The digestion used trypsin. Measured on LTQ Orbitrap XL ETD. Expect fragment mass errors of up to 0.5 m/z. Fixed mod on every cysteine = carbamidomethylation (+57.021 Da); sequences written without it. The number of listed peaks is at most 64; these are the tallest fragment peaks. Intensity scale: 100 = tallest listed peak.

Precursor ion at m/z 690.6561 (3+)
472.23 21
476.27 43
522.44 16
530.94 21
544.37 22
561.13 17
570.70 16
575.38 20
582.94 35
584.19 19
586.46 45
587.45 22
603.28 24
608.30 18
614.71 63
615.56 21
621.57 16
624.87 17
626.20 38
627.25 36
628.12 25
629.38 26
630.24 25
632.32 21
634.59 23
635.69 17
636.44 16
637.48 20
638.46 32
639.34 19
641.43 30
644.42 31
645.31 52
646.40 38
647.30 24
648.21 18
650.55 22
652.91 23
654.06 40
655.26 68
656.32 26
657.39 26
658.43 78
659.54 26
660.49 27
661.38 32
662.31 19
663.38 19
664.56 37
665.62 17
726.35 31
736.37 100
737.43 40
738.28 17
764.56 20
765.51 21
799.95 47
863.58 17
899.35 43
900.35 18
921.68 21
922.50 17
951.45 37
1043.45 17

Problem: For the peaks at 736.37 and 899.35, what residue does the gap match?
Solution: The observed gap, 162.98, agrees with the residue mass of tyrosine (Y), 163.06.

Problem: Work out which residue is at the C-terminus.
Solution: Lysine, K.

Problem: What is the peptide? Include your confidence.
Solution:
1. LDDKAYAEHQYPGGTYNK, probability 0.99

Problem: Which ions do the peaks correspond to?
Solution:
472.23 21 b4
476.27 43 unknown
522.44 16 b9++
530.94 21 unknown
544.37 22 unknown
561.13 17 unknown
570.70 16 unknown
575.38 20 unknown
582.94 35 y10++
584.19 19 unknown
586.46 45 b10++
587.45 22 unknown
603.28 24 unknown
608.30 18 unknown
614.71 63 y16+++
615.56 21 unknown
621.57 16 unknown
624.87 17 unknown
626.20 38 unknown
627.25 36 unknown
628.12 25 unknown
629.38 26 unknown
630.24 25 unknown
632.32 21 unknown
634.59 23 unknown
635.69 17 unknown
636.44 16 unknown
637.48 20 unknown
638.46 32 unknown
639.34 19 unknown
641.43 30 unknown
644.42 31 unknown
645.31 52 unknown
646.40 38 unknown
647.30 24 unknown
648.21 18 unknown
650.55 22 unknown
652.91 23 unknown
654.06 40 unknown
655.26 68 unknown
656.32 26 unknown
657.39 26 unknown
658.43 78 unknown
659.54 26 unknown
660.49 27 unknown
661.38 32 unknown
662.31 19 unknown
663.38 19 unknown
664.56 37 unknown
665.62 17 unknown
726.35 31 unknown
736.37 100 y7
737.43 40 y7 isotope
738.28 17 unknown
764.56 20 y13++ or b14-H2O++
765.51 21 unknown
799.95 47 y14++
863.58 17 unknown
899.35 43 y8
900.35 18 y8 isotope
921.68 21 y16++
922.50 17 unknown
951.45 37 unknown
1043.45 17 b9

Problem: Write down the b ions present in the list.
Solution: b4, b9 and b10.